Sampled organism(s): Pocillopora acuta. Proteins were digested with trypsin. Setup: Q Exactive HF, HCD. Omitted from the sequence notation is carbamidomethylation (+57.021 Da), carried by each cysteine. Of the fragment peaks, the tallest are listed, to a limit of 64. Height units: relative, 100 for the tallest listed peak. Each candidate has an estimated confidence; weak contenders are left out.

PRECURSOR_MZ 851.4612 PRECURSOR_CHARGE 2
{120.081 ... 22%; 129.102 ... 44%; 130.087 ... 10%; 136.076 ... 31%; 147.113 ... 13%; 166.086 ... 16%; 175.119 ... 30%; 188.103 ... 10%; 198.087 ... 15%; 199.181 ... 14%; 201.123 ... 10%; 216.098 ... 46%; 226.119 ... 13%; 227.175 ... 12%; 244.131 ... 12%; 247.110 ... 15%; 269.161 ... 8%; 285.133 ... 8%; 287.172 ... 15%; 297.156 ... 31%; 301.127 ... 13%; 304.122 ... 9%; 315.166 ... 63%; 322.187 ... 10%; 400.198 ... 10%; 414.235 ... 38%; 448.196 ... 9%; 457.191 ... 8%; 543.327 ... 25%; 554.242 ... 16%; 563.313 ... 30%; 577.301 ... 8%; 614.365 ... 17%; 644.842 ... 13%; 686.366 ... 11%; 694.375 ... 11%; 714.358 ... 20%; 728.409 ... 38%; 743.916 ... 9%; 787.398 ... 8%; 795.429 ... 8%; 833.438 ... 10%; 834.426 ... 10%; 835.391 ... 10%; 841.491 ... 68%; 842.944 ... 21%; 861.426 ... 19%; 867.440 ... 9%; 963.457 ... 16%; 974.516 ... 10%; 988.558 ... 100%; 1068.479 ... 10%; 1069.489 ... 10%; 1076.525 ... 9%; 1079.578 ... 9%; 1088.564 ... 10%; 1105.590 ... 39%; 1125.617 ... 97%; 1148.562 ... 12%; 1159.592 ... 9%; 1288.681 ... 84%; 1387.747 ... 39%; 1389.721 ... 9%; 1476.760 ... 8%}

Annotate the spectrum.
| m/z | ion |
|---|---|
| 120.081 | imm F |
| 136.076 | imm Y |
| 175.119 | y1 |
| 188.103 | a2 |
| 198.087 | b2-H2O |
| 201.123 | internal TV |
| 216.098 | b2 |
| 285.133 | internal HF |
| 287.172 | a3 |
| 297.156 | b3-H2O |
| 315.166 | b3 |
| 400.198 | internal VYH |
| 414.235 | b4 |
| 448.196 | internal YHF |
| 543.327 | y5 |
| 563.313 | y10(2+) |
| 577.301 | b5 |
| 614.365 | y6 |
| 644.842 | y11(2+) |
| 686.366 | a6 |
| 694.375 | y12(2+) |
| 714.358 | b6 |
| 728.409 | y7 |
| 743.916 | y13(2+) |
| 841.491 | y8 |
| 842.944 | p-NH3(2+) |
| 861.426 | b7 |
| 974.516 | b8 |
| 988.558 | y9 |
| 1088.564 | b9 |
| 1125.617 | y10 |
| 1159.592 | b10 |
| 1288.681 | y11 |
| 1387.747 | y12 |

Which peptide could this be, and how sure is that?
{"NTVVYHFLNAPVTAR": "99%"}

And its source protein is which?
Uncharacterized protein (pdam_00017406, A0A3M6V513, Pocillopora damicornis), residues 1206 to 1220; the same sequence is also encoded elsewhere (other genes: 1).

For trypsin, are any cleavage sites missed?
No, none.